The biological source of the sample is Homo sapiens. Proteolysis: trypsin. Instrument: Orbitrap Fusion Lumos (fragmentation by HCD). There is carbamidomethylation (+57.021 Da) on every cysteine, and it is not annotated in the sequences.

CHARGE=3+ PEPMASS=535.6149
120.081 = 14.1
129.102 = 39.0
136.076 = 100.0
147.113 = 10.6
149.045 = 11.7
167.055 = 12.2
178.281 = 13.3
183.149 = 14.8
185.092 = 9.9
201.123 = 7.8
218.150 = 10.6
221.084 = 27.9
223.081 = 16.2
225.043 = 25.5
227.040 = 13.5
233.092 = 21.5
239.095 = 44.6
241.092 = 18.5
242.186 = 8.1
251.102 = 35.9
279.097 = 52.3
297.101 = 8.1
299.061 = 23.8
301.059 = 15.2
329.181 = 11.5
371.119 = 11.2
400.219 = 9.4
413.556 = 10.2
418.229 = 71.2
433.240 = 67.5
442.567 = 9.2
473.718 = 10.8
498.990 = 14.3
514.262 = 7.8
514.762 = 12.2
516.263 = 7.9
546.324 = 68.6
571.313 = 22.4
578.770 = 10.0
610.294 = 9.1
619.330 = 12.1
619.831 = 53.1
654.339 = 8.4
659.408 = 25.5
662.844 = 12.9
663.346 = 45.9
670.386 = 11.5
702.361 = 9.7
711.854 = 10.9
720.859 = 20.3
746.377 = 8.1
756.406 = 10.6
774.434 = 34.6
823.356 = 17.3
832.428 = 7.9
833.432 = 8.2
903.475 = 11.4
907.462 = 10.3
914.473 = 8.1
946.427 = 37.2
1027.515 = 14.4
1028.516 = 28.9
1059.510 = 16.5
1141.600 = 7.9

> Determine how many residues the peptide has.
Number of residues: 14.

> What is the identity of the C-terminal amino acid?
That is lysine (K).

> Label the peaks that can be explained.
129.102 [y1-H2O]; 147.113 [y1]; 201.123 [y2-NH3]; 218.150 [y2]; 242.186 [b2]; 329.181 [y3-NH3]; 400.219 [int LSQA]; 433.240 [y4]; 473.718 [b8++]; 546.324 [y5]; 659.408 [y6]; 702.361 [b6]; 720.859 [b13-H2O++]; 746.377 [y13++]; 774.434 [y7]; 903.475 [y8]; 946.427 [b8]; 1059.510 [b9]

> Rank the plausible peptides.
LKATQCEDLLSQAK
Est. probability: 99%

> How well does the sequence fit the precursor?
The deviation from the calculated m/z of 535.6153 is -0.7 ppm.

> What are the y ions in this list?
y1, y2, y4, y5, y6, y7, y8 and y13.